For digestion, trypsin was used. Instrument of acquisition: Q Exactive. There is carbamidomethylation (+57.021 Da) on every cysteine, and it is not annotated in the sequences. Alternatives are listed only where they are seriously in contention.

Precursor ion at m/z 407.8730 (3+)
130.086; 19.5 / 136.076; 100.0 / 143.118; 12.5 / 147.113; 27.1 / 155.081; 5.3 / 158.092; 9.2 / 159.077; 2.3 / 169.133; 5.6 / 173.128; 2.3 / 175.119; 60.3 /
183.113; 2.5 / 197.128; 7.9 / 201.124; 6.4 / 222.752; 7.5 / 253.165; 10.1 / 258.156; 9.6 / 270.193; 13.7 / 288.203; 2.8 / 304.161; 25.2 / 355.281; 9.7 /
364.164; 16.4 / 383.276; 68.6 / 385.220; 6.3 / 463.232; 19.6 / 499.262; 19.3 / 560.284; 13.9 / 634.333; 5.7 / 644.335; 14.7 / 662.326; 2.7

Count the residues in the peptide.
Its length is 10 residues.

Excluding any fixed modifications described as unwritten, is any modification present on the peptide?
No, none.

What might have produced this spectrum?
1. IRDNYPVGCK, confident, 99%

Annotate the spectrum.
imm(Y) at 136.076, y1 at 147.113, y4 at 463.232, y1-NH3 at 130.086, b4 at 499.262, y3 at 364.164, y5 at 560.284, b2 at 270.193, b2-NH3 at 253.165, PV internal at 197.128, b3 at 385.220, a5 at 634.333, PV-CO internal at 169.133, b5 at 662.326

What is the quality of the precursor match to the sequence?
The theoretical m/z is 407.8730, which gives an error of 0.0 ppm.

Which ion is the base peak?
m/z 136.076 corresponds to imm(Y), i.e. the immonium ion of tyrosine.